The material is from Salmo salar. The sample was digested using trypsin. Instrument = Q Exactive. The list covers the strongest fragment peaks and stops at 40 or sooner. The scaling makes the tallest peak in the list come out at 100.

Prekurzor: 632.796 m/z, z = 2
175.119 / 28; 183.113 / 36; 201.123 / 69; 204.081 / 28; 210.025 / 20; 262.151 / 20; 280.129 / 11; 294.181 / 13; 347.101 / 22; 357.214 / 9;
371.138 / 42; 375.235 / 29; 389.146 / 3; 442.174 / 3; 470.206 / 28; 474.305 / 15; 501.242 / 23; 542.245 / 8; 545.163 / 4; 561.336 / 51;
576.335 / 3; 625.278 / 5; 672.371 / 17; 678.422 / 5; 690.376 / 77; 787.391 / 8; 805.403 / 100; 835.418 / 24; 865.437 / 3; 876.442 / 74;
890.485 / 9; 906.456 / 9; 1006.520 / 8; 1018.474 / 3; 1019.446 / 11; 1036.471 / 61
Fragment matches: 175.119 -> y1 +R, 262.151 -> y2 +S, 375.235 -> y3 +L, 474.305 -> y4 +V, 561.336 -> y5 +S, 690.376 -> y6 +E, 805.403 -> y7 +D, 876.442 -> y8 +A, 1036.471 -> y9 +C[Carbamidomethyl], 389.146 -> b3 +EVC[Carbamidomethyl], 672.371 -> y6-18, 787.391 -> y7-18, 1019.446 -> y9-17, 371.138 -> b3-18, 442.174 -> b4-18, 201.123 -> a2, 347.101 -> C[Carbamidomethyl]AD internal
Call: EVC[Carbamidomethyl]ADESVLSR
Match confidence: 0.99
Other contenders: none
Modified residues: carbamidomethylation on C3
Share of listed intensity explained: 72%
Specificity: one end was not made by the enzyme